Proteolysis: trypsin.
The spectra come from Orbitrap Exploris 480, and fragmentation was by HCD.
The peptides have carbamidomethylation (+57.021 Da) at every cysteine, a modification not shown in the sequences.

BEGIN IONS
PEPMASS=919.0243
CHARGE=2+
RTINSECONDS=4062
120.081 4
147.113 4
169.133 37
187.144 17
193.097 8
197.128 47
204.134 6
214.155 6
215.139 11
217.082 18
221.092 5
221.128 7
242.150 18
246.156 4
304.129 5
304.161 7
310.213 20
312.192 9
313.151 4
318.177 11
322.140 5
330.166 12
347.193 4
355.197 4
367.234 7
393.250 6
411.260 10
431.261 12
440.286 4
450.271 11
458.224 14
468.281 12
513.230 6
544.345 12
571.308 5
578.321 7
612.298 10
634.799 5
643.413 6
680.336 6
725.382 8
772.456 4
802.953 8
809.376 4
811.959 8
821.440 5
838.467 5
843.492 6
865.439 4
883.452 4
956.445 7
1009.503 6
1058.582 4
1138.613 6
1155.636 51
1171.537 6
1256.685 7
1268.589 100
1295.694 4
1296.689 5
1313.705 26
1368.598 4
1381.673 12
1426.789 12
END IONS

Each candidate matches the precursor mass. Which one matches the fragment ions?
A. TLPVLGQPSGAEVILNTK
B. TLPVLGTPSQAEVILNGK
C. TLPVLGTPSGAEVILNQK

TLPVLGTPSQAEVILNGK, option B.

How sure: 0.99
Identified fragments:
147.113 y1
204.134 y2
318.177 y3
431.261 y4
544.345 y5
643.413 y6
772.456 y7
843.492 y8
1058.582 y10
1155.636 y11
578.321 y11^2
1256.685 y12
1313.705 y13
1426.789 y14
811.959 y16^2
215.139 b2
312.192 b3
411.260 b4
1138.613 y11-NH3
1295.694 y13-H2O
1296.689 y13-NH3
802.953 y16-H2O^2
197.128 b2-H2O
393.250 b4-H2O
187.144 a2
310.213 int. LPV
313.151 int. PSQ
367.234 int. PVLG
440.286 int. VILN
468.281 int. PVLGT
513.230 int. PSQAE
612.298 int. PSQAEV
Probable co-eluting peptide: SEIQLPSQFESFAEAR, 2+, precursor 919.95. Ions: b2 217.082, y2 246.156, b3 330.166, b4 458.224, b5 571.308, y6 680.336, y7 809.376, b8 883.452, y8 956.445, y10 1171.537, y11 1268.589, y12 1381.673